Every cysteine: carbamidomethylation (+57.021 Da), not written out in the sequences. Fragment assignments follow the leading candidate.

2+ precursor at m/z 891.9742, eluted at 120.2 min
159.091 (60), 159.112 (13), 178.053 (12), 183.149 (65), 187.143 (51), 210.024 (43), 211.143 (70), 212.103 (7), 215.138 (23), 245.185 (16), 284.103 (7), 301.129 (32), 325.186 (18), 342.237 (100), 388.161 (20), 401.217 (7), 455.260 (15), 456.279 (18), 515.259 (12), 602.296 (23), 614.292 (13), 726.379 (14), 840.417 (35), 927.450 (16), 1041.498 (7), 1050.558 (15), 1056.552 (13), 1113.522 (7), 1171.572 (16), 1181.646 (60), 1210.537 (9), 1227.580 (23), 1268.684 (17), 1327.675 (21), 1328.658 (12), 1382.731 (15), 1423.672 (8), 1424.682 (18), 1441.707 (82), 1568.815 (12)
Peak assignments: y2 at 245.185 | y3 at 342.237 | y4 at 456.279 | y11 at 1181.646 | y12 at 1268.684 | y13 at 1382.731 | y14 at 1568.815 | b2 at 215.138 | b3 at 401.217 | b4 at 515.259 | b5 at 602.296 | b9 at 1056.552 | b10 at 1171.572 | b12 at 1327.675 | b13 at 1441.707 | b13-H2O at 1423.672 | b13-NH3 at 1424.682 | a2 at 187.143 | internal PL-CO at 183.149 | internal PL at 211.143 | internal NP at 212.103 | internal WN at 301.129 | internal NPL at 325.186 | internal WNS at 388.161 | internal PQTK at 455.260 | immonium W at 159.091
Peptide candidates:
1) TIWNSPQTKN[+0.9840]GVNPLI	95%
Chemical formula: C80H127N21O25; Intensity explained: 78%; Taxon: Arabidopsis thaliana

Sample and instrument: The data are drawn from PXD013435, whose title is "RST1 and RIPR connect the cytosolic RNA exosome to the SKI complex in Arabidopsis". This one is from Arabidopsis thaliana. Conditions of this sample: strain: Col-0; material: flower buds. Enzyme: trypsin. Spectrometer: Q Exactive.